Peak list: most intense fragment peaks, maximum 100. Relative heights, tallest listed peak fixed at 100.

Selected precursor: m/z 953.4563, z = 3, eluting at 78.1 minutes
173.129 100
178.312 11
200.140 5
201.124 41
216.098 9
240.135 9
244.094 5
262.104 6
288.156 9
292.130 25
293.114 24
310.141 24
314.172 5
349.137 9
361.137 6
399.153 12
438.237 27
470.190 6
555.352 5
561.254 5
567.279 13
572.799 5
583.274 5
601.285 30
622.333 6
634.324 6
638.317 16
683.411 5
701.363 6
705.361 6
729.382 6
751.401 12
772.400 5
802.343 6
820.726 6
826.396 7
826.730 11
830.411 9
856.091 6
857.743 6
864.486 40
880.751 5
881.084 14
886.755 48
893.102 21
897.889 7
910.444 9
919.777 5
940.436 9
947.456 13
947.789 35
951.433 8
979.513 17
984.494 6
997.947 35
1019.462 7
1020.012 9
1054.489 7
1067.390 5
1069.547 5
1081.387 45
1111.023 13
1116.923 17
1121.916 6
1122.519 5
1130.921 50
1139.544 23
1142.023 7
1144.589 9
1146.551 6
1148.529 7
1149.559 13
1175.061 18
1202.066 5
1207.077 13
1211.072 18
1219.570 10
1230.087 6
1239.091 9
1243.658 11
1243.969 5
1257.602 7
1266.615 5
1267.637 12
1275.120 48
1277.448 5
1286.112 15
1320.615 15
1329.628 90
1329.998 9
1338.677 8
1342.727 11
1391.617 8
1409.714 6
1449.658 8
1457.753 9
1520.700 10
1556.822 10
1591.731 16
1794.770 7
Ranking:
* TVSGTDC[+57.0215]VAKEATEAAKC[+57.0215]N[+0.9840]LLAEKQY (prob. 99%)
Formula: C119H196N32O45S2 | Calculated mass: 2857.3474 Da | Precursor error: -0.1 ppm | Explained intensity: 67% | Bonds covered: 23 of 25 | Species: Homo sapiens | Neutral mass: 2857.347 Da | Order taken from the database: K10-E11, Q25-Y26
Assignments: 310.14 y2, 438.24 y3, 567.28 y4, 638.32 y5, 751.40 y6, 864.49 y7, 979.51 y8, 1139.54 y9, 1267.64 y10, 634.32 y10^2+, 1338.68 y11, 1409.71 y12, 705.36 y12^2+, 984.49 y17^2+, 1020.01 y18^2+, 1069.55 y19^2+, 1149.56 y20^2+, 1207.08 y21^2+, 1257.60 y22^2+, 1286.11 y23^2+, 857.74 y23^3+, 1329.63 y24^2+, 886.76 y24^3+, 919.78 y25^3+, 201.12 b2, 288.16 b3, 561.25 b6, 1148.53 b11, 1219.57 b12, 1320.62 b13, 1449.66 b14, 1520.70 b15, 1591.73 b16, 940.44 b18^2+, 997.95 b19^2+, 1054.49 b20^2+, 1111.02 b21^2+, 1146.55 b22^2+, 1211.07 b23^2+, 1275.12 b24^2+, 292.13 y2-H2O, 293.11 y2-NH3, 1122.52 y9-NH3, 802.34 b8-H2O, 601.29 b12-H2O^2+, 1202.07 b23-H2O^2+, 1266.62 b24-NH3^2+, 173.13 a2, 947.46 parent-H2O^3+, 947.79 parent-NH3^3+, 200.14 AK internal, 314.17 LAE internal, 361.14 SGTD internal

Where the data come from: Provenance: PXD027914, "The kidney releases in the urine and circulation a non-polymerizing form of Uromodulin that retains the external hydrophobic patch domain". Sample origin: Homo sapiens. Experimental condition: method: Orbitrap Fusion Lumos, chymotrypsin digest, EThcD. Digestion was done with chymotrypsin. Acquired with HCD fragmentation.